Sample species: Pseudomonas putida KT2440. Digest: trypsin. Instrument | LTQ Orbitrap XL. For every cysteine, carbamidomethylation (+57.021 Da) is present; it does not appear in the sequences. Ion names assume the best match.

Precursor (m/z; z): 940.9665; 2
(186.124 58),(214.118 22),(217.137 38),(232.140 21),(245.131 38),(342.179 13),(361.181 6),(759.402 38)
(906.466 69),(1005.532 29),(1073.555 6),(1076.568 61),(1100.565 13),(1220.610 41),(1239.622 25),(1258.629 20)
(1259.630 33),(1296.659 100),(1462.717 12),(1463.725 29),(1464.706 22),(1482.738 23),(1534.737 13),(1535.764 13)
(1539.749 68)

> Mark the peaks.
y12 (1296.659); y8 (906.466); y14 (1539.749); y10 (1076.568); a2 (186.124); y7 (759.402); y9 (1005.532); y11 (1239.622); y13 (1482.738); y13-H2O (1464.706); b2 (214.118); y2 (232.140); b3 (342.179); y3 (361.181)

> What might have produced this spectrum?
NVQGWGYAVFGEVIEGR, confident, 99%

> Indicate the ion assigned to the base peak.
m/z 1296.659 corresponds to y12, i.e. the last 12 residues (GYAVFGEVIEGR), charge 1+.